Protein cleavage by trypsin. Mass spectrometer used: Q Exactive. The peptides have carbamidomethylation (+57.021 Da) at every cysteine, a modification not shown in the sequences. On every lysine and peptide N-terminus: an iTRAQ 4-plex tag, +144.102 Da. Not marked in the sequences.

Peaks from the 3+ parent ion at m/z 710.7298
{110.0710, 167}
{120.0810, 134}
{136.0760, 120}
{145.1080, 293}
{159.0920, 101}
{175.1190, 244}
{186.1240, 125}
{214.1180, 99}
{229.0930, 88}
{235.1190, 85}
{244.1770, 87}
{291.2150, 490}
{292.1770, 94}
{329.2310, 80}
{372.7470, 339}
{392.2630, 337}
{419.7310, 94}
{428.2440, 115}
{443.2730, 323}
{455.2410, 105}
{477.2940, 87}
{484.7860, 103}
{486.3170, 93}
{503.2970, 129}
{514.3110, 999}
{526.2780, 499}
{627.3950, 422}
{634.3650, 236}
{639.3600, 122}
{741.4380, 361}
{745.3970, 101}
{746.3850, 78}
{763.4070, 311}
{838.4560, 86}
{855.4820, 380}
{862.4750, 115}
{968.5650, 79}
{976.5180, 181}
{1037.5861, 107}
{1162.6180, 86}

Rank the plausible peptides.
1) ALNALNNLSVNVENQTK, 0.99

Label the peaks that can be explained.
tag ion = 145.1080, internal VN-CO = 186.1240, internal VN = 214.1180, internal NN = 229.0930, y1 = 291.2150, b2 = 329.2310, y2 = 392.2630, b3 = 443.2730, a4 = 486.3170, y3-NH3 = 503.2970, b4 = 514.3110, b5 = 627.3950, y4 = 634.3650, b6 = 741.4380, y5-H2O = 745.3970, y5-NH3 = 746.3850, y5 = 763.4070, b7-NH3 = 838.4560, b7 = 855.4820, y6 = 862.4750, b8 = 968.5650, y7 = 976.5180, b9-H2O = 1037.5861, y9 = 1162.6180

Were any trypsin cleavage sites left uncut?
There are none.

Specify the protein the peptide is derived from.
Armadillo repeat-containing protein 10 (Armc10, Q9D0L7), residues 121 to 137.

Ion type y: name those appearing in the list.
y1, y2, y4, y5, y6, y7 and y9.